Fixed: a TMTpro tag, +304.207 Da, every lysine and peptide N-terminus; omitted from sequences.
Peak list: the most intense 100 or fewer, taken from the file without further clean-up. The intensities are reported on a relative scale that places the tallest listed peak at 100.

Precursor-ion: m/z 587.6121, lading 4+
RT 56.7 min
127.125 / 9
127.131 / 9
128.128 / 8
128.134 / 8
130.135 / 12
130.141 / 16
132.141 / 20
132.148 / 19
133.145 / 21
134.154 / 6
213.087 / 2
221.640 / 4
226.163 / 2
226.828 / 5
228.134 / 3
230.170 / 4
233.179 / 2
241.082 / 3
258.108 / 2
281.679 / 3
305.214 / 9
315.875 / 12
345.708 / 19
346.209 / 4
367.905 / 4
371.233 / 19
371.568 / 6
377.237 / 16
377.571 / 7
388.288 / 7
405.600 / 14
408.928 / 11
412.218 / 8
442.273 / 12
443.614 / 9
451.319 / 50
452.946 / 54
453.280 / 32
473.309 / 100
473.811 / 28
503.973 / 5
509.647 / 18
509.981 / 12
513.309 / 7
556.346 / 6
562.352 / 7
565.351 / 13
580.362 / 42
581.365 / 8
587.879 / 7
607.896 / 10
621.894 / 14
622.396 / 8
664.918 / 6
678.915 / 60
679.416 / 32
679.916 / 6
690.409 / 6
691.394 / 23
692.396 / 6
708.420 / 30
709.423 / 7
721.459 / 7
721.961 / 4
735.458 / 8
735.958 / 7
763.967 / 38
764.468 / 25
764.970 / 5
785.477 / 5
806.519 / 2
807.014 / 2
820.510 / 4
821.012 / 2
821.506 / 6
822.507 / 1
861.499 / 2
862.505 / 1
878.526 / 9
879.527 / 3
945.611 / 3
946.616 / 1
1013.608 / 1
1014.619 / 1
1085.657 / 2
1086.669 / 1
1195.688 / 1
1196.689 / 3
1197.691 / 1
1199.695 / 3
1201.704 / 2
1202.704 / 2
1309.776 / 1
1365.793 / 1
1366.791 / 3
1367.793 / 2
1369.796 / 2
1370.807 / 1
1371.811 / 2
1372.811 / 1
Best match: HAKPSINIGIQEK, probability 99%
PTMs: only the fixed ones; Mass error: -0.5 ppm; Share of listed intensity explained: 85%; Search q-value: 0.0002; Source protein: Probable DNA-binding stress protein (Bd1236, Q6MNL2); Location: 10-22; Measured neutral mass: 2346.419 Da; Order not fixed by the main ion series: P4-S5
Fragment ions:
tag reporter: 127.125
tag reporter: 127.131
tag reporter: 128.128
tag reporter: 128.134
tag reporter: 130.135
tag reporter: 130.141
tag reporter: 132.141
tag reporter: 132.148
tag reporter: 133.145
tag reporter: 134.154
b1 2+: 221.640
y1 2+: 226.163
internal IN: 228.134
internal QE: 258.108
y2-H2O 2+: 281.679
cleaved tag: 305.214
b3 3+: 315.875
y3-H2O 2+: 345.708
y3-H2O 2+ 13C: 346.209
b5 3+: 377.237
b5 3+ 13C: 377.571
internal PSIN: 412.218
b1: 442.273
y1: 451.319
b7 3+: 452.946
b7 3+ 13C: 453.280
b3 2+: 473.309
b3 2+ 13C: 473.811
b9 3+: 509.647
b9 3+ 13C: 509.981
b2: 513.309
b5-H2O 2+: 556.346
y2-H2O: 562.352
b5 2+: 565.351
y2: 580.362
y2 13C: 581.365
b6 2+: 621.894
b6 2+ 13C: 622.396
b7 2+: 678.915
b7 2+ 13C: 679.416
b7 2+ 13C2: 679.916
y3-H2O: 690.409
y3-NH3: 691.394
y3-NH3 13C: 692.396
y3: 708.420
y3 13C: 709.423
b8 2+: 735.458
b8 2+ 13C: 735.958
b9 2+: 763.967
b9 2+ 13C: 764.468
b9 2+ 13C2: 764.970
b10 2+: 820.510
b10 2+ 13C: 821.012
y4: 821.506
y4 13C: 822.507
y5-NH3: 861.499
y5-NH3 13C: 862.505
y5: 878.526
y5 13C: 879.527
b3: 945.611
b3 13C: 946.616
y8-NH3: 1201.704
y8-NH3 13C: 1202.704

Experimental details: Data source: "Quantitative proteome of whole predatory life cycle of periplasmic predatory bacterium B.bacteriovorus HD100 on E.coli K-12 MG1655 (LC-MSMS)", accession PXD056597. Taxonomy: Bdellovibrio bacteriovorus HD100. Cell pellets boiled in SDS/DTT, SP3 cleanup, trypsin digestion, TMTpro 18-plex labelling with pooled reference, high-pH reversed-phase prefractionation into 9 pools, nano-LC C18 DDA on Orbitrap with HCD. Sample conditions: strain: HD100 and K-12 MG1655; material: cell pellet; genotype: wild type; medium: Ca/HEPES buffer. Enzymatic digestion was performed using trypsin. Instrument for these spectra: Orbitrap Fusion Lumos.